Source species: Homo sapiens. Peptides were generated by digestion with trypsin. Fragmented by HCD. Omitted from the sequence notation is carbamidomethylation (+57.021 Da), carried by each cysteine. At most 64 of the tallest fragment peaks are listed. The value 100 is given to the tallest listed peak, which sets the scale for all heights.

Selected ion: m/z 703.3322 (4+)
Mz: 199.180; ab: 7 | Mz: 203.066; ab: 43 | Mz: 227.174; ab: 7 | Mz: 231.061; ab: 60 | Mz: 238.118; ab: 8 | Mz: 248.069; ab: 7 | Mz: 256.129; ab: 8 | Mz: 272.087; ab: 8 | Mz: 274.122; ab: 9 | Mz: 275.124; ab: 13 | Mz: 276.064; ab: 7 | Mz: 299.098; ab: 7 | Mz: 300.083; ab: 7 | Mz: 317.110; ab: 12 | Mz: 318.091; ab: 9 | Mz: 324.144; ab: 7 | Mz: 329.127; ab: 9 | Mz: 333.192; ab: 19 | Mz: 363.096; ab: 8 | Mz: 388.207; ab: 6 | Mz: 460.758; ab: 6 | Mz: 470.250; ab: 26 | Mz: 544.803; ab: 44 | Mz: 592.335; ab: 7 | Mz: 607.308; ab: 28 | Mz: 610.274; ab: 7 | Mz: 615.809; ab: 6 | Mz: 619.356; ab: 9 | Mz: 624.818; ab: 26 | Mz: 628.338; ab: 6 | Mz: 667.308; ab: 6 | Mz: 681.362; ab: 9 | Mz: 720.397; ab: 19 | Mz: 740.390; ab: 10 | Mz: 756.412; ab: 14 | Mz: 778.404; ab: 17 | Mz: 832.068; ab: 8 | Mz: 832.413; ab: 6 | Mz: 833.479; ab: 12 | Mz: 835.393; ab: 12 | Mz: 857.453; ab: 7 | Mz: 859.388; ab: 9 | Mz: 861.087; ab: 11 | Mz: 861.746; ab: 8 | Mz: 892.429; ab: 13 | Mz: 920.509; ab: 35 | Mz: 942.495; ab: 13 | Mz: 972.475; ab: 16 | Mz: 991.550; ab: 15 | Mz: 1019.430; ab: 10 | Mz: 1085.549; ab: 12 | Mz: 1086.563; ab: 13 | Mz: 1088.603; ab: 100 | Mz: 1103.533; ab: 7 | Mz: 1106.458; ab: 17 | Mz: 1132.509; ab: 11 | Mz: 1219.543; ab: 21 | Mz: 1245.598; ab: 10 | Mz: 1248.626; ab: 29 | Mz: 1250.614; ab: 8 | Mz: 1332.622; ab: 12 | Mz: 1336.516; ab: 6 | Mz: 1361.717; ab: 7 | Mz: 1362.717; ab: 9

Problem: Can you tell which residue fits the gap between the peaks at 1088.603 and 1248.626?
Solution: A gap of 160.023 fits cysteine (C) with carbamidomethylation, residue mass 160.031.

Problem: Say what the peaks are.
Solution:
333.192: y2
470.250: y3
607.308: y4
720.397: y5
833.479: y6
920.509: y7
460.758: y7^2+
991.550: y8
1088.603: y9
544.803: y9^2+
1248.626: y10
624.818: y10^2+
1361.717: y11
681.362: y11^2+
628.338: y16^3+
778.404: y20^3+
231.061: b2
318.091: b3
1336.516: b12
615.809: y10-H2O^2+
300.083: b3-H2O
203.066: a2
199.180: int. LI-CO
227.174: int. LI
238.118: int. PAS-H2O
248.069: int. SC
256.129: int. PAS
274.122: int. IC
275.124: int. HH
276.064: int. CD
324.144: int. HW
329.127: int. CPA
363.096: int. DSC
388.207: int. IHH
619.356: int. PASLIH
1362.717: y11 isotope

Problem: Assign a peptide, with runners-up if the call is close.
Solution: DDSCDFTSHGTLIICPASLIHHWK
Estimated confidence: confident, 99%

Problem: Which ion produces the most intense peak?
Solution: The annotation at m/z 1088.603 is y9, which stands for the last 9 residues (PASLIHHWK), charge 1+.

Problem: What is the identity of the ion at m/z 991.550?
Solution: m/z 991.550 is y8: the last 8 residues (ASLIHHWK), charge 1+.

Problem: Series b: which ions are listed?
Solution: b2, b3 and b12.